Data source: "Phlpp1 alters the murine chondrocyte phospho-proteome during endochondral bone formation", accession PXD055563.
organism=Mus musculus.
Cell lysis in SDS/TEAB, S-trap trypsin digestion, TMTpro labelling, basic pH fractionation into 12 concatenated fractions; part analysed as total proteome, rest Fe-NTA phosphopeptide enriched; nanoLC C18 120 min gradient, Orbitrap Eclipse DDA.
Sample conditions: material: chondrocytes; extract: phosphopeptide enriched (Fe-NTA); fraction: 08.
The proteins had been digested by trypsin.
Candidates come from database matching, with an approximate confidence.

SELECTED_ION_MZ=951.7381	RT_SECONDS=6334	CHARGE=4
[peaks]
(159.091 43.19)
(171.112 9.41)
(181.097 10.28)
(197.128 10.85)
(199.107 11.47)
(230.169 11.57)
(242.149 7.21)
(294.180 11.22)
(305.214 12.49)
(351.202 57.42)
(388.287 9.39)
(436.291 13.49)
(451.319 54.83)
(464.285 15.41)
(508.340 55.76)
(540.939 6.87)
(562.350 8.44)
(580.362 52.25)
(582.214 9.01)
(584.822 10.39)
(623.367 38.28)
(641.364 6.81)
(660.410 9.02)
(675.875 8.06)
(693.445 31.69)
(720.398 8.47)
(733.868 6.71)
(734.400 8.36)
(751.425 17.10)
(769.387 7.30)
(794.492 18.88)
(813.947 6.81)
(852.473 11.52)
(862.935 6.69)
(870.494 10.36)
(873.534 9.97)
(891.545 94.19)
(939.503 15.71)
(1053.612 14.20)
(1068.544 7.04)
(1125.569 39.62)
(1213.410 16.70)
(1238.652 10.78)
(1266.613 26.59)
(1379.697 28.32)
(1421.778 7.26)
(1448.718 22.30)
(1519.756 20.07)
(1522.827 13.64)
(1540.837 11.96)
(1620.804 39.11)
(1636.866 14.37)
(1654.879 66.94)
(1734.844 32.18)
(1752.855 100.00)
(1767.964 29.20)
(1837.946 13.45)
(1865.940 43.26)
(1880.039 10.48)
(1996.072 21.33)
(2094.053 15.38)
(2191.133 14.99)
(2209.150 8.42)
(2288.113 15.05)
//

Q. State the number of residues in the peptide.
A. Length: 30 residues.

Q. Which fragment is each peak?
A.
ion	m/z
internal-IG	171.112
internal-IQ	242.149
whole tag	305.214
y1	451.319
y2	508.340
b8-H3PO4(2+)	584.822
y3	623.367
b9-H3PO4(2+)	641.364
b3	660.410
b11-H3PO4(2+)	720.398
b10(2+)	733.868
y4-NH3	734.400
y4	751.425
b11(2+)	769.387
y5	852.473
y6	939.503
b7-H3PO4	1053.612
y7	1068.544
y8	1125.569
y9	1238.652
b8	1266.613
b9	1379.697
b10-H2O	1448.718
b11-H2O	1519.756
b12-H3PO4	1540.837
b12-H2O	1620.804
b13-H3PO4	1654.879
b13-H2O	1734.844
b13	1752.855
b14-H3PO4	1767.964
a14	1837.946
b14	1865.940
b16-H3PO4	1996.072
b16	2094.053

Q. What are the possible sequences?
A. (tmtpro)-AQRPNS(ph)LDLSATNILDGSSIQIGESTQDGK(tmtpro), probability 99%